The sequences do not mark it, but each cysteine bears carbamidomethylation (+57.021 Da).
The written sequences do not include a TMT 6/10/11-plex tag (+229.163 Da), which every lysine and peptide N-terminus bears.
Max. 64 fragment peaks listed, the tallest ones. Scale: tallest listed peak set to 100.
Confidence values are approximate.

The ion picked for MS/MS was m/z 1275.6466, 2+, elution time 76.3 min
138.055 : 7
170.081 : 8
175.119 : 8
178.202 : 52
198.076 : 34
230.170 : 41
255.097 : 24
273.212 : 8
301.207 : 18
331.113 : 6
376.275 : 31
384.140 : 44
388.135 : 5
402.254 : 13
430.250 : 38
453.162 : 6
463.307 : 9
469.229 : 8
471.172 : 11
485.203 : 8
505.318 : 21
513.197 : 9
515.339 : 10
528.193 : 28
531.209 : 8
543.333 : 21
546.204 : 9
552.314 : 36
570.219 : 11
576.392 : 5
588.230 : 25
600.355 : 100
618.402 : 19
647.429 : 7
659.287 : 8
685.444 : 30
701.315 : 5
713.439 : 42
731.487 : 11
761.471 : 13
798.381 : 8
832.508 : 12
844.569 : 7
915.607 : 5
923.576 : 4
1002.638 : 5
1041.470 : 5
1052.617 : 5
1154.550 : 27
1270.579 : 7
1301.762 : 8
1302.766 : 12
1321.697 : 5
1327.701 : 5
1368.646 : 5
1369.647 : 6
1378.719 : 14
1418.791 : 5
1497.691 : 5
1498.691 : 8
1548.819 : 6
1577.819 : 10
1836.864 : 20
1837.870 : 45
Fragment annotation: y1+ = 175.12, y4+ = 552.31, y6+ = 798.38, y8+ = 1041.47, y9+ = 1154.55, y11+ = 1368.65, y12+ = 1497.69, y15+ = 1836.86, b1+ = 301.21, b2+ = 430.25, b3+ = 543.33, b4+ = 600.36, b5+ = 713.44, b7+ = 923.58, b8+ = 1052.62, a1+ = 273.21, a2+ = 402.25, a3+ = 515.34, a5+ = 685.44, internal PLEE = 469.23, cleaved tag = 230.17, y11+ M+1 = 1369.65, y12+ M+1 = 1498.69, y15+ M+1 = 1837.87
Hits: {"AELGIPLEEVDLNEMDYLTR via the M+1 peak": 0.45, "anything else": 0.55}
Measured neutral mass: 2549.279 Da (M+1 peak)

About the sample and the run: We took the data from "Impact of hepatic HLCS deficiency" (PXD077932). Sample source (organism): Mus musculus. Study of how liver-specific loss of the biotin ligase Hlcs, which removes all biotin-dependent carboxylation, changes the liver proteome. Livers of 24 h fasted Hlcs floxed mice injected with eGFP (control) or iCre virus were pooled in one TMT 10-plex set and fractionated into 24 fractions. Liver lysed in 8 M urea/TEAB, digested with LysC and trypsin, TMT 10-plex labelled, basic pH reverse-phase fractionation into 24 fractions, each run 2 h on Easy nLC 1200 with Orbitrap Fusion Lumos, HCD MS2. Sample details: run type: fraction series; material: liver; genotype: Hlcs floxed; time: 24 h fasted; tmt mix: eGFP-injected control and iCre-injected Hlcs liver knockout; fraction: 14. Peptides were produced with trypsin as the protease. Spectra were acquired by HCD fragmentation; the instrument was Orbitrap Fusion Lumos.